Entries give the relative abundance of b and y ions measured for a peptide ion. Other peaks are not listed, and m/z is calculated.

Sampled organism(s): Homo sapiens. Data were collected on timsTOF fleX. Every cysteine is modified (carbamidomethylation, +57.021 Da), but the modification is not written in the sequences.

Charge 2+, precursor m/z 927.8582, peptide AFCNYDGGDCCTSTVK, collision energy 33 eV
379.143 604 b3
434.261 128 y4
535.309 105 y5
656.250 732 b5
695.339 325 y6
771.277 511 b6
855.370 999 y7
1084.440 267 y10
1199.467 662 y11

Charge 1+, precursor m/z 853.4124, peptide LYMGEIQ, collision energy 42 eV
260.160 342 y2
277.155 400 b2
389.203 578 y3
408.195 621 b3
446.225 628 y4
465.217 471 b4
577.265 492 y5
594.259 528 b5
707.343 999 b6
740.328 250 y6

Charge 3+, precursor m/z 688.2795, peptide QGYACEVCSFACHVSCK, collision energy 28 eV
307.143 866 y2
349.151 566 b3
394.175 973 y3
431.189 831 y7^2
493.244 804 y4
628.254 999 y10^2
677.789 521 y11^2
709.261 389 b6
742.310 725 y12^2
790.333 318 y6
822.325 371 y13^2
857.844 310 y14^2
861.371 469 y7
939.375 840 y15^2
968.360 469 b8
1008.439 504 y8

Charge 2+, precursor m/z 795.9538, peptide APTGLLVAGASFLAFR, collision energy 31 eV
440.250 184 b5
553.334 622 b6
652.403 569 b7
723.440 530 b8
780.461 461 b9
811.446 999 y7
868.468 638 y8
938.531 184 b11
939.505 799 y9
1038.573 77 y10

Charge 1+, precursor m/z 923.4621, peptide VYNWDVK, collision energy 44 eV
377.182 663 b3
547.287 551 y4
563.261 504 b4
661.330 999 y5
678.288 803 b5
777.357 355 b6
824.394 401 y6

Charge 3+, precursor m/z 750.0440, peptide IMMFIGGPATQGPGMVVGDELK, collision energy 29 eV
245.132 999 b2
260.197 837 y2
376.172 449 b3
389.239 410 y3
522.773 604 y10^2
523.241 527 b4
551.284 697 y11^2
561.288 643 y5
615.313 612 y12^2
636.325 178 b5
660.356 341 y6
665.837 480 y13^2
693.346 279 b6
749.882 441 y15^2
750.368 217 b7
759.425 449 y7
806.904 496 y17^2
863.446 511 y18^2
918.458 186 b9
1019.505 736 b10
1044.539 480 y10
1101.561 550 y11
1147.564 612 b11
1204.585 170 b12